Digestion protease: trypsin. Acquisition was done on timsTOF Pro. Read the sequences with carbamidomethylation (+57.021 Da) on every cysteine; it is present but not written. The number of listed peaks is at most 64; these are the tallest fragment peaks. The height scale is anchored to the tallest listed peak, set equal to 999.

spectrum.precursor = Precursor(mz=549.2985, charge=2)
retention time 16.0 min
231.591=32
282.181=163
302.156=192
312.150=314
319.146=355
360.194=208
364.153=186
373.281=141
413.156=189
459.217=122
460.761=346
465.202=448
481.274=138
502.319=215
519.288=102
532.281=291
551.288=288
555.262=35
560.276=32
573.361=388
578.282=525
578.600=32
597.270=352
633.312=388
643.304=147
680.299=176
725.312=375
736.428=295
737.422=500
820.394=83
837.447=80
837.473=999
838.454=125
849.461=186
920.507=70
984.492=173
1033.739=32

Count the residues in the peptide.
The peptide has 9 residues.

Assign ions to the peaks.
y3 at 373.281, y4 at 502.319, y5 at 573.361, y6 at 736.428, y7 at 837.473, y8 at 984.492, b6 at 725.312, y8-CH4SO at 920.507, b7-H2O at 820.394, internal YAE at 364.153

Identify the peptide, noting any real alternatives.
IM(+15.99)TYAEILK
Estimated confidence: near certain
Other possibilities: n/a

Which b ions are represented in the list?
b6.

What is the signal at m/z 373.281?
What appears at m/z 373.281 is y3, namely the last 3 residues (ILK), charge 1+.

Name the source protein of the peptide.
Uncharacterized transporter YDR338C (YDR338C, Q05497), residues 659 to 667.